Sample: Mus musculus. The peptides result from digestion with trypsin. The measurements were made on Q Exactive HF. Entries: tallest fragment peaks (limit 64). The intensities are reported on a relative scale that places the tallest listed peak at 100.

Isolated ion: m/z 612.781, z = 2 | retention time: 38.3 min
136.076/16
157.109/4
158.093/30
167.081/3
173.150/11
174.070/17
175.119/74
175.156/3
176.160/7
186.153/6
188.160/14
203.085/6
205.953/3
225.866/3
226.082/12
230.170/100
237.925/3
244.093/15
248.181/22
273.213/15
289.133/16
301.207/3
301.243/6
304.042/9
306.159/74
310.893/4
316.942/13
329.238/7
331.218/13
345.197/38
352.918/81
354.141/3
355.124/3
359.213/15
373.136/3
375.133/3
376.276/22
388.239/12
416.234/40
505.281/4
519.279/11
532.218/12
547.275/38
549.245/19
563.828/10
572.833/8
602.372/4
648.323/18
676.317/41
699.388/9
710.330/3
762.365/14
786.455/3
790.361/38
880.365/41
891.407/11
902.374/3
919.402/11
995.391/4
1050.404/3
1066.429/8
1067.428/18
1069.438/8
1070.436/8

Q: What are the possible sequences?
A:
* [+229.1629]-DAMENEMR - firm, 99%

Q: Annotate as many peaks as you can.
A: y1-H2O (157.109) | y1-NH3 (158.093) | y1 (175.119) | AM internal (203.085) | EN-H2O internal (226.082) | whole tag (230.170) | EN internal (244.093) | y2-NH3 (289.133) | y2 (306.159) | b1 (345.197) | ENE-H2O internal (355.124) | ENE internal (373.136) | MEN internal (375.133) | a2 (388.239) | b2 (416.234) | a3 (519.279) | y4-NH3 (532.218) | b3 (547.275) | y4 (549.245) | a4 (648.323) | b4 (676.317) | a5 (762.365) | b5 (790.361) | y7 (880.365) | a6 (891.407) | b6-NH3 (902.374) | b6 (919.402)

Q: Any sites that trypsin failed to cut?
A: None present.

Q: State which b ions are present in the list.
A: b1, b2, b3, b4, b5 and b6.